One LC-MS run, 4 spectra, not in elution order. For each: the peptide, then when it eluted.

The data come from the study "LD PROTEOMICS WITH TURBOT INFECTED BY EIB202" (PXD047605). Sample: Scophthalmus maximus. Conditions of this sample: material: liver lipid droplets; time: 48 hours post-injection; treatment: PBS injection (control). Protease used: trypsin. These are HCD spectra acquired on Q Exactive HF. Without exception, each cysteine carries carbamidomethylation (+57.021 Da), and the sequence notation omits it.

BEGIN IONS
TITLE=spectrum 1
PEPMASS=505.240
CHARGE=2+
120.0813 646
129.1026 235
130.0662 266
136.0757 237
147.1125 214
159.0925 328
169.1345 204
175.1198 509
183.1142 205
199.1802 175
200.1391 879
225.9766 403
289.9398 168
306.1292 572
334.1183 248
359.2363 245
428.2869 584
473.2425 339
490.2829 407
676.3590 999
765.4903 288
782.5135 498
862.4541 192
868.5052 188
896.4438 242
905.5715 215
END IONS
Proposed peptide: M(ox)WWMLAR (98%)
Explained peaks: {"175.1198": "y1", "359.2363": "y3", "490.2829": "y4", "676.3590": "y5", "862.4541": "y6", "334.1183": "b2", "306.1292": "a2", "473.2425": "prec-CH4SO^2+", "159.0925": "imm W"}
RT: 52.9 min

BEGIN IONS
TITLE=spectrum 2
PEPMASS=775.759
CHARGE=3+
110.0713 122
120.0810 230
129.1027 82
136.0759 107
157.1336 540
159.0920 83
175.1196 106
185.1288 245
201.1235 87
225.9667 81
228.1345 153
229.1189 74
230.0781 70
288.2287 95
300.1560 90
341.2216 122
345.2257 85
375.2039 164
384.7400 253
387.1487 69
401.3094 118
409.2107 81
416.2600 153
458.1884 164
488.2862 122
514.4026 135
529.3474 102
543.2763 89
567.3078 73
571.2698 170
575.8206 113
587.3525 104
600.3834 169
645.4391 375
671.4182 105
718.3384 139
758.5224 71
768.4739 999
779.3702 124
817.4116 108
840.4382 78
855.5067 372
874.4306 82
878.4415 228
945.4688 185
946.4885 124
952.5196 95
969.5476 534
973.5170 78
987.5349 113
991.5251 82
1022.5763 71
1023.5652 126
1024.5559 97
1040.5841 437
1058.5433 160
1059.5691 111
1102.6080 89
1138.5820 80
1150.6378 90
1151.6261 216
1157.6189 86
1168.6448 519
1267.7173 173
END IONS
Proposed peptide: AIDN(deam)GVFVQLVQANSPAALAGLR (95%)
Explained peaks: {"175.1196": "y1", "345.2257": "y3", "416.2600": "y4", "529.3474": "y5", "600.3834": "y6", "671.4182": "y7", "768.4739": "y8", "384.7400": "y8^2+", "855.5067": "y9", "969.5476": "y10", "1040.5841": "y11", "1168.6448": "y12", "1267.7173": "y13", "185.1288": "b2", "300.1560": "b3", "571.2698": "b6", "718.3384": "b7", "817.4116": "b8", "945.4688": "b9", "1058.5433": "b10", "1157.6189": "b11", "952.5196": "y10-NH3", "1022.5763": "y11-H2O", "1023.5652": "y11-NH3", "1150.6378": "y12-H2O", "1151.6261": "y12-NH3", "575.8206": "y12-H2O^2+", "157.1336": "a2", "543.2763": "a6", "201.1235": "ID-CO internal", "228.1345": "VQ internal", "229.1189": "ID internal", "341.2216": "VQL internal", "375.2039": "FVQ internal", "387.1487": "DN(deam)GV internal", "488.2862": "FVQL internal", "120.0810": "imm F"}
RT: 80.3 min

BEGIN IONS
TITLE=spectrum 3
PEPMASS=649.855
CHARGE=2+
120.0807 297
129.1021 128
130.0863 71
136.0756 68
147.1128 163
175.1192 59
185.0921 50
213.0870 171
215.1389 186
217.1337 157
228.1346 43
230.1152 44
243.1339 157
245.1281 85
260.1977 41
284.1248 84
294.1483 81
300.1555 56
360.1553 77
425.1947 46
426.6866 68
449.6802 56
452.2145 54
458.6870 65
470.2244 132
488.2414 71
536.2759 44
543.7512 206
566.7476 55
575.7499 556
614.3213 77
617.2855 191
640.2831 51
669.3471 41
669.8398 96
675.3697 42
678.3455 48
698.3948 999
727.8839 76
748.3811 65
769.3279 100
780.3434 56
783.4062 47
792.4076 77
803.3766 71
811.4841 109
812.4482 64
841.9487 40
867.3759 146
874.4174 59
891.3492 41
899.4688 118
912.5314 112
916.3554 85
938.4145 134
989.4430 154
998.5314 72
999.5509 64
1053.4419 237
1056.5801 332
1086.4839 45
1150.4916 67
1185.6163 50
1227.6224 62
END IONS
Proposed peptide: IEGSTIPINQAR (99%)
Explained peaks: {"175.1192": "y1", "698.3948": "y6", "811.4841": "y7", "912.5314": "y8", "999.5509": "y9", "1056.5801": "y10", "1185.6163": "y11", "243.1339": "b2", "300.1555": "b3", "488.2414": "b5", "470.2244": "b5-H2O", "215.1389": "a2"}
RT: 20.8 min

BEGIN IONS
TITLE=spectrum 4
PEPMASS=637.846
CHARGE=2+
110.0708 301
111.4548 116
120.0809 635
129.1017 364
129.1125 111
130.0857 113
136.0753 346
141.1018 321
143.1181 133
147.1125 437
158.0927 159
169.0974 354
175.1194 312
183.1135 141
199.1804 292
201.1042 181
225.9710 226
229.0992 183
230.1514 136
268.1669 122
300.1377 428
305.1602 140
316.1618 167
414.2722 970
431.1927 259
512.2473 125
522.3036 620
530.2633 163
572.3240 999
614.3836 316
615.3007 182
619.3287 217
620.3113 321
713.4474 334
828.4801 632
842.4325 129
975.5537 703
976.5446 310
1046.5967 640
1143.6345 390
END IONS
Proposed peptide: MPAFDVSLPGKL (99%)
Explained peaks: {"414.2722": "y4", "614.3836": "y6", "713.4474": "y7", "828.4801": "y8", "975.5537": "y9", "1046.5967": "y10", "1143.6345": "y11", "572.3240": "y11^2+", "229.0992": "b2", "300.1377": "b3", "201.1042": "a2", "141.1018": "PA-CO internal", "169.0974": "PA internal", "268.1669": "LPG internal", "431.1927": "PAFD internal", "530.2633": "PAFDV internal", "120.0809": "imm F"}
RT: 63.9 min